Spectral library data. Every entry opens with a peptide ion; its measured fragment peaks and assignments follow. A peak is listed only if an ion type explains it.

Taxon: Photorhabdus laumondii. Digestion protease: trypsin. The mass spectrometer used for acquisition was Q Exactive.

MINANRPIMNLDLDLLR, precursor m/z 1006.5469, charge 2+
```
[158.093:0.066] [y1-NH3];
[175.119:0.509] [y1];
[200.139:0.081] [int. IN-CO];
[217.137:0.130] [a2];
[228.135:0.084] [int. IN];
[245.132:0.079] [b2];
[271.177:0.077] [y2-NH3];
[288.204:0.048] [y2];
[359.175:0.127] [b3];
[401.287:1.000] [y3];
[516.319:0.067] [y4];
[629.399:0.942] [y5];
[683.330:0.058] [b6-NH3];
[700.357:0.264] [b6];
[744.427:0.055] [y6];
[806.409:0.073] [b14(2+)];
[806.899:0.059] [b14(2+)+i];
[875.972:0.057] [y15-NH3(2+)];
[910.491:0.048] [b8];
[971.548:0.064] [y8];
[997.539:0.116] [precursor-H2O(2+)];
[998.033:0.418] [precursor-NH3(2+)];
[1312.732:0.501] [y11];
[1383.690:0.748] [b12];
[1611.804:0.605] [b14];
[1724.888:0.046] [b15];
[1809.966:0.048] [a16];
[1837.968:0.137] [b16]
```
Posterior probability: 99%

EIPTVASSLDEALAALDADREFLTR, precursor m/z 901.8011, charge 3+
```
[199.108:0.257] [int. PT];
[201.123:0.031] [int. TV];
[215.139:0.350] [a2];
[225.123:0.028] [b2-H2O];
[243.134:0.080] [b2];
[280.166:0.231] [int. PTV-H2O];
[298.176:0.169] [int. PTV];
[369.213:0.126] [int. PTVA];
[411.234:0.034] [y6(2+)];
[423.224:0.036] [b4-H2O];
[456.246:0.033] [int. PTVAS];
[522.293:0.044] [b5-H2O];
[536.321:0.024] [y4];
[689.361:0.031] [y12(2+)];
[745.902:0.027] [y13(2+)];
[781.422:0.062] [y14(2+)];
[821.092:0.308] [y23(3+)];
[845.942:0.178] [y15(2+)];
[903.456:0.219] [y16(2+)];
[959.998:0.169] [y17(2+)];
[1003.515:0.282] [y18(2+)];
[1007.528:0.059] [y8];
[1038.023:0.037] [y19-H2O(2+)];
[1047.032:0.706] [y19(2+)];
[1073.544:0.045] [y20-H2O(2+)];
[1082.550:1.000] [y20(2+)];
[1123.073:0.021] [y21-H2O(2+)];
[1132.083:0.444] [y21(2+)];
[1173.599:0.029] [y22-H2O(2+)];
[1182.608:0.263] [y22(2+)];
[1231.141:0.416] [y23(2+)]
```
Posterior probability: 99%

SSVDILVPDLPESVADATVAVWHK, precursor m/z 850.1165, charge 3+
```
[175.072:0.203] [b2];
[201.124:0.117] [int. TV];
[213.087:0.604] [int. PD];
[227.103:0.074] [int. PE];
[227.176:0.087] [int. IL];
[229.119:0.150] [int. DI];
[256.129:0.181] [b3-H2O];
[266.161:0.066] [y2-H2O];
[274.140:0.066] [b3];
[284.172:0.208] [y2];
[302.135:0.101] [int. SVD];
[312.155:0.090] [int. VPD];
[314.134:0.062] [int. PES];
[326.172:0.470] [int. PDL];
[328.187:0.084] [int. VDI];
[342.203:0.268] [int. DIL];
[371.156:0.115] [b4-H2O];
[389.167:0.647] [b4];
[425.241:0.096] [int. LVPD];
[441.271:0.145] [int. VDIL];
[470.253:0.287] [y3];
[474.257:0.189] [a5];
[484.241:0.299] [b5-H2O];
[502.251:0.365] [b5];
[552.263:0.108] [int. PDLPE];
[569.322:0.145] [y4];
[570.318:0.090] [y4+i];
[587.340:0.062] [a6];
[597.325:0.256] [b6-H2O];
[615.336:0.253] [b6];
[639.298:0.088] [int. PDLPES];
[640.362:0.179] [y5];
[696.396:0.084] [b7-H2O];
[714.406:0.134] [b7];
[755.389:0.535] [y14(2+)];
[811.930:0.226] [y15(2+)];
[840.473:0.121] [y7];
[908.966:0.093] [y17-H2O(2+)];
[909.468:0.113] [y17-H2O(2+)+i];
[911.512:0.174] [y8];
[917.972:1.000] [y17(2+)];
[967.505:0.265] [y18(2+)];
[1026.538:0.213] [y9];
[1097.575:0.494] [y10];
[1196.641:0.142] [y11];
[1283.675:0.193] [y12];
[1412.723:0.086] [y13];
[1413.709:0.060] [y13+i];
[1509.773:0.728] [y14];
[1834.937:0.102] [y17];
[1835.952:0.125] [y17+i]
```
Posterior probability: 99%

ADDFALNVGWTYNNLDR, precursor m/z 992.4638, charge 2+
```
[157.137:0.235] [int. AL-CO];
[185.132:0.115] [int. AL];
[219.113:0.063] [int. FA];
[228.135:0.097] [int. LN];
[235.110:0.048] [int. DF-CO];
[263.103:0.075] [int. DF];
[290.147:0.072] [y2];
[299.172:0.068] [int. ALN];
[302.098:0.247] [b3];
[334.141:0.130] [int. DFA];
[378.134:0.057] [int. DDF];
[421.172:0.105] [a4];
[431.155:0.055] [b4-H2O];
[449.167:0.183] [b4];
[492.210:0.079] [a5];
[502.193:0.051] [b5-H2O];
[520.203:0.220] [b5];
[631.318:0.073] [y5];
[632.312:0.049] [y5+i];
[633.288:0.107] [b6];
[730.305:0.076] [b7-NH3];
[747.331:0.077] [b7];
[748.326:0.052] [b7+i];
[794.379:0.136] [y6];
[829.372:0.047] [b8-NH3];
[846.398:0.122] [b8];
[895.428:0.277] [y7];
[1081.506:0.186] [y8];
[1121.508:0.059] [y9-NH3];
[1138.529:1.000] [y9];
[1237.597:0.280] [y10];
[1334.618:0.062] [y11-NH3];
[1351.641:0.409] [y11];
[1464.727:0.187] [y12];
[1465.725:0.189] [y12+i];
[1535.761:0.083] [y13]
```
Posterior probability: 99%

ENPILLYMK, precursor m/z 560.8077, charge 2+
```
[84.045:0.470] [imm E-H2O];
[84.081:0.086] [imm K-NH3];
[86.097:0.104] [imm L/I];
[87.056:0.042] [imm N];
[102.055:0.352] [a1];
[104.054:0.059] [imm M];
[129.102:0.181] [y1-H2O];
[130.087:0.131] [y1-NH3];
[136.076:0.088] [imm Y];
[147.113:0.374] [y1];
[183.149:0.896] [int. PI-CO];
[199.180:0.020] [int. IL-CO];
[211.144:0.349] [int. PI];
[216.098:0.183] [a2];
[226.082:0.664] [b2-H2O];
[227.066:0.209] [b2-NH3];
[227.175:0.105] [int. IL];
[244.093:0.334] [b2];
[249.160:0.040] [int. LY-CO];
[260.143:0.044] [y2-H2O];
[277.156:0.068] [int. LY];
[278.153:0.357] [y2];
[323.135:0.223] [b3-H2O];
[324.118:0.019] [b3-NH3];
[324.228:0.315] [int. PIL];
[340.258:0.022] [int. ILL];
[341.146:0.038] [b3];
[390.240:0.155] [int. LLY];
[436.219:0.156] [b4-H2O];
[437.312:0.198] [int. PILL];
[439.265:0.753] [y7(2+)];
[441.217:0.538] [y3];
[549.302:0.066] [b5-H2O];
[552.293:0.020] [precursor-NH3(2+)];
[554.301:0.441] [y4];
[600.376:0.181] [int. PILLY];
[667.385:1.000] [y5];
[731.413:0.055] [int. PILLYM];
[780.468:0.310] [y6];
[877.521:0.802] [y7]
```
Posterior probability: 99%

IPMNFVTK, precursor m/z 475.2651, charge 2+
```
[70.066:0.492] [imm P];
[72.082:0.170] [imm V];
[84.081:0.066] [imm K-NH3];
[86.097:1.000] [imm L/I];
[104.053:0.086] [imm M];
[120.081:0.128] [imm F];
[129.103:0.357] [y1-H2O];
[130.086:0.046] [y1-NH3];
[147.113:0.126] [y1];
[183.149:0.041] [a2];
[201.106:0.070] [int. PM-CO];
[211.145:0.032] [b2];
[229.101:0.047] [int. PM];
[248.161:0.073] [y2];
[343.146:0.038] [int. PMN];
[393.162:0.028] [int. MNF];
[418.721:0.728] [y7(2+)];
[490.213:0.053] [int. PMNF];
[494.300:0.023] [y4];
[589.281:0.042] [int. PMNFV];
[608.340:0.097] [y5];
[739.381:0.177] [y6];
[836.434:0.197] [y7]
```
Posterior probability: 99%